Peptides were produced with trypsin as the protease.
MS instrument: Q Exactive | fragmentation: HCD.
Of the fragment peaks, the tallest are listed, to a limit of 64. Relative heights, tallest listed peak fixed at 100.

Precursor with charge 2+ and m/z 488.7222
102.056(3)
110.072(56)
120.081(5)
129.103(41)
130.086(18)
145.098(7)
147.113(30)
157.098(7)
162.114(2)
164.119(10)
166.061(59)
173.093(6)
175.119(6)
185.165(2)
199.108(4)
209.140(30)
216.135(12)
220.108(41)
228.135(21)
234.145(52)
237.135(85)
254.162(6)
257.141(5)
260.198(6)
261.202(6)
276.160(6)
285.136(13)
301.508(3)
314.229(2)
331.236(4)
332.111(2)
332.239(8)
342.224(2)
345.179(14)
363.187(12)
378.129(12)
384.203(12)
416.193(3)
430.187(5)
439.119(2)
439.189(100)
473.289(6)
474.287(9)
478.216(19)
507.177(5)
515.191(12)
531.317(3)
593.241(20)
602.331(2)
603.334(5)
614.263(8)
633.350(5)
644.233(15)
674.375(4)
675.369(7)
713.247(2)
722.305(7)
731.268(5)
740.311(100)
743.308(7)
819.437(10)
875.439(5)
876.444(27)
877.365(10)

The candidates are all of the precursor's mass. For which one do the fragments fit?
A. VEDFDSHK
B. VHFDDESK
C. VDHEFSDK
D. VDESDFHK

Answer: B
Matching the b and y ions to the spectrum gives 3 for A, 12 for B, 3 for C and 3 for D.

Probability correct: 0.99
Fragment annotation:
y1 147.11
y2 234.15
y3 363.19
y4 478.22
y5 593.24
y6 740.31
y7 877.37
y7++ 439.19
b2 237.14
b3 384.20
b5 614.26
b6 743.31
y1-H2O 129.10
y1-NH3 130.09
y2-H2O 216.14
y3-H2O 345.18
y6-H2O 722.31
y7-H2O++ 430.19
a2 209.14
int HF-CO 257.14
int HF 285.14
int DES 332.11
int FDD 378.13
int FDDE 507.18
int HFDD 515.19
E immonium 102.06
H immonium 110.07
F immonium 120.08